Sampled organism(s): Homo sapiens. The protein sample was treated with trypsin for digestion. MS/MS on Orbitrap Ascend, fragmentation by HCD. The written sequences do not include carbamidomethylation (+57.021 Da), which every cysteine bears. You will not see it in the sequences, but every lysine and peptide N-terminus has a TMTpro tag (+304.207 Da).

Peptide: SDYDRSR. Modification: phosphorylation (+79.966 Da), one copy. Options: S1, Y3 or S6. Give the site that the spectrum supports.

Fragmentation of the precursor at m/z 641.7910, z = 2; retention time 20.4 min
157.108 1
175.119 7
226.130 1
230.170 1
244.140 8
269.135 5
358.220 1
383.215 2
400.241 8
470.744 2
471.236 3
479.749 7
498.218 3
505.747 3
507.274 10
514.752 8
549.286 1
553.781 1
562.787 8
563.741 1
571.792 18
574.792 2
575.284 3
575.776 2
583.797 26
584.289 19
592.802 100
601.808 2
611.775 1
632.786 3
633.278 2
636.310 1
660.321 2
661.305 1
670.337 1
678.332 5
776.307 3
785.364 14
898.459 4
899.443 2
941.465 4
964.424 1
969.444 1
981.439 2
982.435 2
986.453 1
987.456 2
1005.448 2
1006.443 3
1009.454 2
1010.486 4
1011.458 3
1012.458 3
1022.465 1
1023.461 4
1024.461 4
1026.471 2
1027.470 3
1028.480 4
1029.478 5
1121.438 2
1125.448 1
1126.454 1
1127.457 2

ion(s): b5++ at 471.236, b4 at 785.364 and b5 at 941.465 | fits: S6 | does not fit: Y3. What is seen for b2 at 507.274, b4 at 785.364 and b5 at 941.465 fits S6 and does not fit S1. The modification sits at S6, so the peptide is SDYDRS[Phospho]R.

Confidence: 98%
Ion assignments: 157.108: y1-H2O | 175.119: y1 | 244.140: y2-H3PO4 | 400.241: y3-H3PO4 | 471.236: b5++ | 498.218: y3 | 505.747: b6-H3PO4++ | 507.274: b2 | 592.802: p-H3PO4++ | 632.786: p-H2O++ | 633.278: p-NH3++ | 670.337: b3 | 678.332: y5-H3PO4 | 776.307: y5 | 785.364: b4 | 941.465: b5 | 1010.486: b6-H3PO4